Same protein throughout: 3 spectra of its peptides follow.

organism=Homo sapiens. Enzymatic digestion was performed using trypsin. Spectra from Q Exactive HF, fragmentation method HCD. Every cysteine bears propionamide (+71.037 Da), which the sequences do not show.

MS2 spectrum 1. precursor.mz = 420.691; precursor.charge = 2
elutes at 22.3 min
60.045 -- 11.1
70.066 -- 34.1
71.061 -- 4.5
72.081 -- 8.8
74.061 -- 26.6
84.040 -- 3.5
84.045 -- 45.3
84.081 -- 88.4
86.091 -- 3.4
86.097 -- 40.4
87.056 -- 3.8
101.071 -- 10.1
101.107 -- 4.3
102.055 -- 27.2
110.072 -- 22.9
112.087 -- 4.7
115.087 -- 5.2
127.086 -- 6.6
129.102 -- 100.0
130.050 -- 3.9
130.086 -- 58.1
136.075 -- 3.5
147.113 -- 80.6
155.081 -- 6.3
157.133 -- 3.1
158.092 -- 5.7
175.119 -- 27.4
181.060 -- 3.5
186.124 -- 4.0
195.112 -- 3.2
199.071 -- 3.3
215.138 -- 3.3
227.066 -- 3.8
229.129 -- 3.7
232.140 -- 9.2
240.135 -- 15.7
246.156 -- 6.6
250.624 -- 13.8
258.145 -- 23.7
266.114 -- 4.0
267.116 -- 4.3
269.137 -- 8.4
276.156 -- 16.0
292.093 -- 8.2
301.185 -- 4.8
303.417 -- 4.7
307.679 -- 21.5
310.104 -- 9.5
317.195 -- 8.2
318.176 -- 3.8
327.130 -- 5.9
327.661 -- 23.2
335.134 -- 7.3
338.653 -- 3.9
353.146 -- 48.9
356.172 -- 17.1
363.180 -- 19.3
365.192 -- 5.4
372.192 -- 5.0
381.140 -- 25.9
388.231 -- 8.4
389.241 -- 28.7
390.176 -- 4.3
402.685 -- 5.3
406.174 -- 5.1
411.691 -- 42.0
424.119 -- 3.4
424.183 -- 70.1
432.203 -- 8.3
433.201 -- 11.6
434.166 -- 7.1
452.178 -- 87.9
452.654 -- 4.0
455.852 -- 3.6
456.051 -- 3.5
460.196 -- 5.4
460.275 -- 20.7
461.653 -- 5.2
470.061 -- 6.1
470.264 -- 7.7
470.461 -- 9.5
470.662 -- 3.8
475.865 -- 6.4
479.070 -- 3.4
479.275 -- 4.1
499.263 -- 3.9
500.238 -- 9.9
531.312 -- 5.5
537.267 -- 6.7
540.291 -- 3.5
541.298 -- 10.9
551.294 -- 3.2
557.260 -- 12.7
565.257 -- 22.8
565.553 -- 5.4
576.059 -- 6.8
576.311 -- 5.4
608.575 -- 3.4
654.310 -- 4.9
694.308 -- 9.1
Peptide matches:
#1 EGPGHMGR (0.99)
Fragment assignments: 70.066 imm P, 84.045 imm E-H2O, 102.055 a1, 110.072 imm H, 112.087 imm R-NH3, 158.092 y1-NH3, 175.119 y1, 232.140 y2, 250.624 y4^2, 266.114 b3-H2O, 327.661 y6^2, 356.172 y7^2, 363.180 y3, 411.691 p-H2O^2, 460.196 b5-H2O, 500.238 y4, 557.260 y5, 654.310 y6, 694.308 y7-NH3

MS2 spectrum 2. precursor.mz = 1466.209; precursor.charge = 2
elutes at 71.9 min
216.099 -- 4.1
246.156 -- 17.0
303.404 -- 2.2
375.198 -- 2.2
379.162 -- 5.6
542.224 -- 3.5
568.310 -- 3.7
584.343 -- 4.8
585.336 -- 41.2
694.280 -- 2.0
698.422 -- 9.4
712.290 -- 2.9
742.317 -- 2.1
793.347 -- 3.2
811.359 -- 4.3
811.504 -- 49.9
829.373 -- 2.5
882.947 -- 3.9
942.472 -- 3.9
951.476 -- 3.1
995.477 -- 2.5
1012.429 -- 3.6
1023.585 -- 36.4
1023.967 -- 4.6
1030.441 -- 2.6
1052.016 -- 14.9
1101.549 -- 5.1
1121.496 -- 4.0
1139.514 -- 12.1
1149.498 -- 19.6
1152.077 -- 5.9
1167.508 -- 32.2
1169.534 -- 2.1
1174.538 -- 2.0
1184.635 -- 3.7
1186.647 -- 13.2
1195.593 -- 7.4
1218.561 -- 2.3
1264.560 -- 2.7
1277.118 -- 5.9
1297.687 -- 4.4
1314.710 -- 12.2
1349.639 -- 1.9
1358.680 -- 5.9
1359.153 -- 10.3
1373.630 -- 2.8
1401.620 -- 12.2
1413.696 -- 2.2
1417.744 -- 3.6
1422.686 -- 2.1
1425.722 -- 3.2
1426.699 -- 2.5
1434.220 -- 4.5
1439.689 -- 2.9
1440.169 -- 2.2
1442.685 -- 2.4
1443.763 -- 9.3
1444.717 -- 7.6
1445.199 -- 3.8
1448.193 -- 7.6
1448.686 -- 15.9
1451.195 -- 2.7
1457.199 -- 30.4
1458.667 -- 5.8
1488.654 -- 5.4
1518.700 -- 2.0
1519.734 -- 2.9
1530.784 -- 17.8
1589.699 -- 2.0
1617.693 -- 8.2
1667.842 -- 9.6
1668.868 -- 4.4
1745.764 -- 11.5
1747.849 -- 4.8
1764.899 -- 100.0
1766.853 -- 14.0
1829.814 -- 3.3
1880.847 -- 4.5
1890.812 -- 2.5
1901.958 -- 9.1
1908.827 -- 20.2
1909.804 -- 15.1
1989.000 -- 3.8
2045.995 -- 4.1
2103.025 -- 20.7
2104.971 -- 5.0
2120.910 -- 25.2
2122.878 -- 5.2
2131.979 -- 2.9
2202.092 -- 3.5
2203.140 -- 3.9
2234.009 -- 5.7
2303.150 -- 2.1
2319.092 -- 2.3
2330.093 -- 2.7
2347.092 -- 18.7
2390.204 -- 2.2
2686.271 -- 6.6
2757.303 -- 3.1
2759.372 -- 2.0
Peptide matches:
#1 SQYYSTVGGSHPHSEQYPDLLPLEAR (0.99)
Fragment assignments: 216.099 b2, 246.156 y2, 375.198 y3, 379.162 b3, 542.224 b4, 568.310 y5-NH3, 585.336 y5, 698.422 y6, 712.290 b6-H2O, 742.317 internal-PHSEQY, 811.359 b7-H2O, 811.504 y7, 829.373 b7, 882.947 y15^2, 942.472 y16-H2O^2, 951.476 y16^2, 1012.429 b10-H2O, 1023.585 y9, 1030.441 b10, 1052.016 y19^2, 1101.549 y20^2, 1139.514 a11, 1149.498 b11-H2O, 1152.077 y21^2, 1167.508 b11, 1186.647 y10, 1195.593 y22^2, 1264.560 b12, 1277.118 y23^2, 1297.687 y11-NH3, 1314.710 y11, 1349.639 y24-H2O^2, 1373.630 a13, 1401.620 b13, 1413.696 y25-H2O^2, 1422.686 y25^2, 1425.722 y12-H2O, 1443.763 y12, 1457.199 p-H2O^2, 1488.654 b14, 1530.784 y13, 1589.699 a15, 1617.693 b15, 1667.842 y14, 1745.764 b16, 1747.849 y15-NH3, 1764.899 y15, 1890.812 b17-H2O, 1901.958 y16, 1908.827 b17, 1989.000 y17, 2045.995 y18, 2103.025 y19, 2120.910 b19, 2202.092 y20, 2234.009 b20, 2303.150 y21, 2347.092 b21, 2390.204 y22, 2686.271 b24, 2757.303 b25

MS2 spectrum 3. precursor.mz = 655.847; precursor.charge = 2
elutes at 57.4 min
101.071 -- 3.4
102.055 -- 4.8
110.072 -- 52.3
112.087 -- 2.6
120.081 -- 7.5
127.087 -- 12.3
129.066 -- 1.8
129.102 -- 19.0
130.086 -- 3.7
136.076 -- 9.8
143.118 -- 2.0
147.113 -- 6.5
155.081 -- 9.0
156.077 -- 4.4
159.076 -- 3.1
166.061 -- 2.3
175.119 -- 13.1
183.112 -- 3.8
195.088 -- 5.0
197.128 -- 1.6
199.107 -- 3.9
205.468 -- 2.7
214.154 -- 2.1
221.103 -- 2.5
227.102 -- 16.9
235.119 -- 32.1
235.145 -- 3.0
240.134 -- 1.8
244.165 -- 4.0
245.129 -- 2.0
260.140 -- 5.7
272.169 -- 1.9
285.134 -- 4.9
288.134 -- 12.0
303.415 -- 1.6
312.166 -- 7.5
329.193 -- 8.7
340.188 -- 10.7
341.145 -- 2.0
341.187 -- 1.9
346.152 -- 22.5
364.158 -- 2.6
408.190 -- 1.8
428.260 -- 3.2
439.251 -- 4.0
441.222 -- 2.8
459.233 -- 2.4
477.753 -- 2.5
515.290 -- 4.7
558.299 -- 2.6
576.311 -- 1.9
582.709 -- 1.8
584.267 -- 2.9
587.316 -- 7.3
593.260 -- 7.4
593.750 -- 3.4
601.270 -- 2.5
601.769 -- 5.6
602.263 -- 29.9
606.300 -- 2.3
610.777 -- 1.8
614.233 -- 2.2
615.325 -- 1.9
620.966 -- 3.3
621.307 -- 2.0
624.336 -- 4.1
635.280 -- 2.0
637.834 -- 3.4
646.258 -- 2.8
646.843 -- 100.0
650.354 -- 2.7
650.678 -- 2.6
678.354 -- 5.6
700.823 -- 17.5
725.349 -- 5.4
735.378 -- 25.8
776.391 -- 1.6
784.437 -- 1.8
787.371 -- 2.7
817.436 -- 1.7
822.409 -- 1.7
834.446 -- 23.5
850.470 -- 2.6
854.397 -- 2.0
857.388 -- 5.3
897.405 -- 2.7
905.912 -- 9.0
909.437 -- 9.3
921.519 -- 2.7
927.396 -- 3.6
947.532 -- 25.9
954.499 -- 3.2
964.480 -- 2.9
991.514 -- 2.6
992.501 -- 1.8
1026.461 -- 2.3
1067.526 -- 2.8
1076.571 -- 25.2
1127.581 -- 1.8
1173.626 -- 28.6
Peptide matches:
#1 HPEIVGYSVPGR (0.99)
Fragment assignments: 102.055 imm E, 110.072 imm H, 112.087 imm R-NH3, 127.087 internal-PG-CO, 136.076 imm Y, 155.081 internal-PG, 175.119 y1, 197.128 internal-VP, 199.107 internal-PE-CO, 227.102 internal-PE, 235.119 b2, 312.166 y3-NH3, 329.193 y3, 340.188 internal-PEI, 346.152 b3-H2O, 364.158 b3, 428.260 y4, 439.251 internal-PEIV, 459.233 b4-H2O, 515.290 y5, 558.299 b5-H2O, 576.311 b5, 587.316 y11^2, 615.325 b6-H2O, 646.843 p-H2O^2, 678.354 y6, 735.378 y7, 834.446 y8, 947.532 y9, 964.480 b9-H2O, 1076.571 y10, 1173.626 y11

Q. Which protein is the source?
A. Dynamin-binding protein (DNMBP, Q6XZF7).